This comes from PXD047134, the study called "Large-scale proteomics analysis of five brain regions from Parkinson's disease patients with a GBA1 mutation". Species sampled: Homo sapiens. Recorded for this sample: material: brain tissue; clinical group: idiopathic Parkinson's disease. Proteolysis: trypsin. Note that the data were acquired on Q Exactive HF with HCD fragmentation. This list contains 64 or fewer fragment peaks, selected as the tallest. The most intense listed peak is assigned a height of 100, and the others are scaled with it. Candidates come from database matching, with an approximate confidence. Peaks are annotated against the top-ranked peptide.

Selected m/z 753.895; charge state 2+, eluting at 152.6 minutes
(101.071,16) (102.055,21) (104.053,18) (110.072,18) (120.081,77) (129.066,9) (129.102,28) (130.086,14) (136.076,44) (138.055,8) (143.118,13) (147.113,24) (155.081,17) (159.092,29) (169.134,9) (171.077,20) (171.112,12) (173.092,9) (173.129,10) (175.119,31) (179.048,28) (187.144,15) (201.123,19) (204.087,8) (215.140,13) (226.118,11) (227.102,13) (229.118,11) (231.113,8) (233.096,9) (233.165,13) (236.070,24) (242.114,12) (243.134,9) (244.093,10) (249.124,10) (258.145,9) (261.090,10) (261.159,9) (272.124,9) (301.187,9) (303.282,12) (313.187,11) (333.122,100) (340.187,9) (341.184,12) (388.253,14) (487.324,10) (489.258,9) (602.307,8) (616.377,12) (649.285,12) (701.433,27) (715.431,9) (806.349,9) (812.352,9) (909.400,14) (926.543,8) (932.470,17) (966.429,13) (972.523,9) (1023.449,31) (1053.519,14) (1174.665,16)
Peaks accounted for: 333.122 is y3; 120.081 is imm F; 179.048 is y1; 701.433 is b7; 236.070 is y2; 1174.665 is b12; 226.118 is internal-PGA; 806.349 is y8; 926.543 is b10
Candidates:
  KGVLFGVPGAFTPGC(cam) (prob. 75%)
Measured neutral mass: 1505.775 Da